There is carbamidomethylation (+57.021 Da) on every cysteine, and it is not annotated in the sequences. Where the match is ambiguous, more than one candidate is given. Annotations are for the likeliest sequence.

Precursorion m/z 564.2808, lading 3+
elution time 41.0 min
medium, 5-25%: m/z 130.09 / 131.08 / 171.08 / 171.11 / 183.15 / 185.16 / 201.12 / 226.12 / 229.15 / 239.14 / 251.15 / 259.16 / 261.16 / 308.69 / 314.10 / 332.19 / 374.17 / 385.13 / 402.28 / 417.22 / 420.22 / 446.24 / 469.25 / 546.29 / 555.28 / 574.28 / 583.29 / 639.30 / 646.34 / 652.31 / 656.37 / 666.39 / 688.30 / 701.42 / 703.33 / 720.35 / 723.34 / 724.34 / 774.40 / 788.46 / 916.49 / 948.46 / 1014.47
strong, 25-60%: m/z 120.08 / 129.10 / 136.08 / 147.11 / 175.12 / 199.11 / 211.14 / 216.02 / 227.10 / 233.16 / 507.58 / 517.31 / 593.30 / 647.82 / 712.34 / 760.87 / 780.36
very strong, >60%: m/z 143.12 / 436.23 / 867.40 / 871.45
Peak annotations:
- Imm-F, 120.08
- y1-H2O, 129.10
- y1-NH3, 130.09
- a2, 143.12
- y1, 147.11
- b2, 171.11
- y3, 332.19
- int(PEF), 374.17
- y7^2, 417.22
- y4, 469.25
- y13^3, 507.58
- y10^2, 574.28
- y5, 583.29
- y11-NH3^2, 639.30
- y11^2, 647.82
- y6-NH3, 703.33
- y12^2, 712.34
- y6, 720.35
- y13^2, 760.87
- y8, 948.46
Hits: {"GLPEFAQDLHNHGQK": "99%"}
Chemical formula: C74H111N23O23 | Monoisotopic mass: 1689.8223 Da | Precursor mass error: -1.0 ppm | From protein: Sucrase-isomaltase, intestinal (Sis, F8VQM5) | Position in protein: 397-411 | Taxon: Mus musculus | Precursor neutral mass: 1689.821 Da | Residues whose order the peaks leave open: G1-L2, A6-Q7, G13-Q14

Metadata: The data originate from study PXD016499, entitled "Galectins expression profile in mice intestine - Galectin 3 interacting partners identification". Organism of origin: Mus musculus. Recorded for this sample: strain: C57BL/6; material: jejunum enterocytes. Peptides were produced with trypsin as the protease. Fragmentation: HCD.